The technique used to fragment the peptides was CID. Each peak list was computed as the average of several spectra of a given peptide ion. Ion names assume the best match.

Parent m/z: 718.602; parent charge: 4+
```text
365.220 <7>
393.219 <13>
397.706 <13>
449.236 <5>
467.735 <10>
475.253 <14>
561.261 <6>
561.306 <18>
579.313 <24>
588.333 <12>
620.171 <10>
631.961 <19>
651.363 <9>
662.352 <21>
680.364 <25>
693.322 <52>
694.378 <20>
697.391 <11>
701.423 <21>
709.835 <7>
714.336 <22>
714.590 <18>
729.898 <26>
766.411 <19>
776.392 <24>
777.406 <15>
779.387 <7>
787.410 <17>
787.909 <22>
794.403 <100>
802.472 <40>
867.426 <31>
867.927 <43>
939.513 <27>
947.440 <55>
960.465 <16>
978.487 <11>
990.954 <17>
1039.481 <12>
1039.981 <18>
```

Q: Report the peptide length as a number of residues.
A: A total of 26 residues.

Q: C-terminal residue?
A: R = arginine.

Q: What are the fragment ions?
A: 475.25 [y4], 588.33 [y5 +I], 701.42 [y6 +L], 802.47 [y7 +T], 694.38 [y12++], 729.90 [y13++ +A], 787.41 [y14++ +D], 867.43 [y15++ +C[Carbamidomethyl]], 947.44 [y16++ +C[Carbamidomethyl]], 631.96 [y16+++], 990.95 [y17++ +S], 1039.48 [y18++ +P], 693.32 [y18+++], 393.22 [b4], 579.31 [b6 +SV], 680.36 [b7 +T], 794.40 [b8 +N], 397.71 [b8++], 978.49 [b10 +PS], 561.31 [b6-H2O], 662.35 [b7-H2O], 776.39 [b8-H2O], 365.22 [a4], 766.41 [a8], 714.34 [prec-NH3++++], 449.24 [internal STFL], 620.17 [internal PSC[Carbamidomethyl]C[Carbamidomethyl]D], 714.59 [prec-NH3++++ iso1], 777.41 [b8-H2O iso1], 787.91 [y14++ iso1], 867.93 [y15++ iso1], 1039.98 [y18++ iso1]

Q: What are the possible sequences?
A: LAHASVTNPSC[Carbamidomethyl]C[Carbamidomethyl]DASTFLHTLIQTAR
How sure: 99%

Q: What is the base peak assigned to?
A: It is b8 at m/z 794.403: the first 8 residues (LAHASVTN), charge 1+.